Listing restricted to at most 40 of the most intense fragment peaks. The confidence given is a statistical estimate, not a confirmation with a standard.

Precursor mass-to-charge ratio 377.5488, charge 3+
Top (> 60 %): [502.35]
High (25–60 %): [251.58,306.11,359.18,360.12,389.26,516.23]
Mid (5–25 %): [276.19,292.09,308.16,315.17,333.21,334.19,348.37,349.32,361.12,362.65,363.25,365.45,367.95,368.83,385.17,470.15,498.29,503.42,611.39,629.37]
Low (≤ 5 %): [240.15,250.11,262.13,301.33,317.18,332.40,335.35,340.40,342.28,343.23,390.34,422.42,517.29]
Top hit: ESADIILLEK
Reliability: almost certain, 99%
Modifications: none; Molecular formula: C50H87N11O18; Monoisotopic mass: 1129.6231 Da; Precursor error: +1.3 ppm; Matched intensity: 52%; Cleavages seen: 5 of 9; Residues whose order the peaks leave open: E1-A3, D4-I5, E9-K10
Explained peaks: y2 at 276.19, b6-H2O++ at 306.11, y5++ at 308.16, b6++ at 315.17, b4-H2O at 385.17, y3 at 389.26, y3 M+1 at 390.34, y7++ at 422.42, y4 at 502.35, y4 M+1 at 503.42, b5 at 516.23, b5 M+1 at 517.29, b6 at 629.37

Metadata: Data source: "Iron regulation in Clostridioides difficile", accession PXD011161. Taxonomy: Clostridioides difficile 050-P50-2011. The enzyme used for digestion was trypsin. Which instrument and fragmentation? LTQ Orbitrap Elite and CID. The fragment scans are low resolution (about ±0.5 m/z).